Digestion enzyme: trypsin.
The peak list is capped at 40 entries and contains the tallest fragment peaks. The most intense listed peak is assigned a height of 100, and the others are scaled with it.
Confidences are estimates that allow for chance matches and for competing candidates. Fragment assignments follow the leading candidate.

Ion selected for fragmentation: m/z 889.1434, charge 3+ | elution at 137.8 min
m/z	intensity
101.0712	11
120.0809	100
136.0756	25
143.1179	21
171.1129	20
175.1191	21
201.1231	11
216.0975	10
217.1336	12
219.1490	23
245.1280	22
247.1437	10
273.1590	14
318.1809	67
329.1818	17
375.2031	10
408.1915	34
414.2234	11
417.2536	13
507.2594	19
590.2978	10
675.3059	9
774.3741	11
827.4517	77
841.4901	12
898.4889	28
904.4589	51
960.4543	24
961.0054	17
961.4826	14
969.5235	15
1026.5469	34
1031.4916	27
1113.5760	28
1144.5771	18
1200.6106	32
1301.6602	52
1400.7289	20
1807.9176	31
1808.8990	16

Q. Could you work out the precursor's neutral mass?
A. The value is 2664.408 Da, the product of (m/z − 1.00728) and 3.

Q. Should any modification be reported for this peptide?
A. Negative.

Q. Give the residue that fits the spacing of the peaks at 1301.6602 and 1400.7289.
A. It works out to 99.0687, which fits valine (V) (residue mass 99.0684).

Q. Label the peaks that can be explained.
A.
- 101.07: imm. Q
- 120.08: imm. F
- 136.08: imm. Y
- 143.12: a2
- 171.11: b2
- 175.12: y1
- 201.12: int SL
- 216.10: int QS
- 217.13: int PF-CO
- 219.15: int FV-CO
- 245.13: int PF
- 247.14: int FV
- 318.18: b3
- 329.18: int QSL
- 375.20: int FVQ
- 408.19: int PFY
- 417.25: b4
- 507.26: int PFYV
- 827.45: y7
- 898.49: y8
- 904.46: y17^2+
- 961.01: y18^2+
- 969.52: y9
- 1026.55: y10
- 1113.58: y11
- 1200.61: y12
- 1301.66: y13
- 1400.73: y14
- 1807.92: y17

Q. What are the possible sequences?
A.
- GIFVQSLIPFYVTSSGAAPASFLHR, probability 0.99

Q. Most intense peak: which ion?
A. Ion: imm. F. m/z: 120.0809. Corresponds to the immonium ion of phenylalanine.